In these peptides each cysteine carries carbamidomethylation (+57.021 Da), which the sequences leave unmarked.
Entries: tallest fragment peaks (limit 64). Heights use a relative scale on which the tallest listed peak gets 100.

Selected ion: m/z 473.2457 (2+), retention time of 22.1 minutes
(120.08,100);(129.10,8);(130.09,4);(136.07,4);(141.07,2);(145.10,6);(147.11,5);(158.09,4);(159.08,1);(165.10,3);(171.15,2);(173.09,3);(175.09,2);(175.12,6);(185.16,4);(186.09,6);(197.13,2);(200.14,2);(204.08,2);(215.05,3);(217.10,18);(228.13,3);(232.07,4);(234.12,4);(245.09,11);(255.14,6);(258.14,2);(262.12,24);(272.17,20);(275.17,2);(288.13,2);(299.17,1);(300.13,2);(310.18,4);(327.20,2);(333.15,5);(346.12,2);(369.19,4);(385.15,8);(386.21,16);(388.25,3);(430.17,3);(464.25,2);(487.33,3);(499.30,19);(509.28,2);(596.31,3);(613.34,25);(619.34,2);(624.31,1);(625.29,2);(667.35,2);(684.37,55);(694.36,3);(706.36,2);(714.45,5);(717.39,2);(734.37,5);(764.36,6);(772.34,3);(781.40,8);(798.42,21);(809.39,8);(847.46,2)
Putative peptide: FNANLNPR
Chance of being right: 90%
Runners-up: n/a
Modifications: none
Elemental formula: C41H64N14O12
Theoretical neutral mass: 944.4828 Da
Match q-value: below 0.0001
From protein: Mitotic checkpoint serine/threonine-protein kinase bub-1 (bub-1, Q21776)
Taxon: Caenorhabditis elegans
Precursor neutral mass: 944.477 Da
Stretches of unproven order: none
Annotated peaks: y1 (175.12), y2 (272.17), y3 (386.21), y4 (499.30), y5 (613.34), y6 (684.37), y7 (798.42), b2 (262.12), b3 (333.15), y1-NH3 (158.09), y2-NH3 (255.14), y3-NH3 (369.19), y5-NH3 (596.31), y6-NH3 (667.35), y7-NH3 (781.40), b2-NH3 (245.09), b4-NH3 (430.17), a2 (234.12), int. NA (186.09), int. NL-CO (200.14), int. NL (228.13), int. ANL (299.17), int. NAN (300.13), F immonium (120.08)

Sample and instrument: Sample source (organism): Caenorhabditis elegans. Conditions of this sample: material: embryos; treatment: heat stress (26 °C); extract: GFP-Trap immunoprecipitation. Cleaved with trypsin. The instrument in this experiment was Orbitrap Exploris 480; ions were fragmented by HCD.